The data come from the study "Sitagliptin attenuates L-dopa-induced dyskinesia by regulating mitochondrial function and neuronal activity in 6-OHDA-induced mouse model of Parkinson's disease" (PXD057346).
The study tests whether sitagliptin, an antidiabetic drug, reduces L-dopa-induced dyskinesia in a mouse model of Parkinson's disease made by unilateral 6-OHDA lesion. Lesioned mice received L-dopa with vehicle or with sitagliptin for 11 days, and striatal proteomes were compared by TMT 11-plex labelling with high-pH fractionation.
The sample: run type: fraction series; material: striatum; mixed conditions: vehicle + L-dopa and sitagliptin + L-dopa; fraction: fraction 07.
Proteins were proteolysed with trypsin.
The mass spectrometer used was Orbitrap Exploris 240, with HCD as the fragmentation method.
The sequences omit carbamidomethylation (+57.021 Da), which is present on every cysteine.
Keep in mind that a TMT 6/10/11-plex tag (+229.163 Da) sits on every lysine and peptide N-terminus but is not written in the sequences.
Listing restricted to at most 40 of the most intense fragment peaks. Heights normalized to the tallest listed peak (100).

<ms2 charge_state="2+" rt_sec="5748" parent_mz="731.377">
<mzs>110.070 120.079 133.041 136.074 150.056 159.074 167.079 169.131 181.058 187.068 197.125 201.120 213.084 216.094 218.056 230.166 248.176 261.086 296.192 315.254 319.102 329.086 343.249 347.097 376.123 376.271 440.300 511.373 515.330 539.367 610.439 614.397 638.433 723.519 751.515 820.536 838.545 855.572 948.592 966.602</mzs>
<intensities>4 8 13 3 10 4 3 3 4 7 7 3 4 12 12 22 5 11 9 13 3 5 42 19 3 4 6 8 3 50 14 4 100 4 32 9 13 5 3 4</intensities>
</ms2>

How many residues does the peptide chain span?
It contains 11 residues.

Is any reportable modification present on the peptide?
No, there is none to report.

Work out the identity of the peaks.
ion	m/z
C(cam) immonium	133.041
y1	150.056
int(GE-CO)	159.074
int(PV-CO)	169.131
int(GE)	187.068
int(PV)	197.125
int(IS)	201.120
int(SQ)	216.094
int(CG)	218.056
intact tag	230.166
y2-H2O	261.086
int(PVV)	296.192
a1	315.254
int(CGE-H2O)	329.086
b1	343.249
int(CGE)	347.097
int(SQC)	376.123
b2	440.300
a3	511.373
b3	539.367
a4	610.439
b4	638.433
a5	723.519
b5	751.515
b6-H2O	820.536
b6	838.545
b7-H2O	948.592
b7	966.602

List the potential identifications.
LPVVISQCGEM 99%

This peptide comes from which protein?
Peptidyl-prolyl cis-trans isomerase (Q3UWH9), residues 167 to 177 (not unique: other genes encoding it, 1).

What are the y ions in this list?
y1.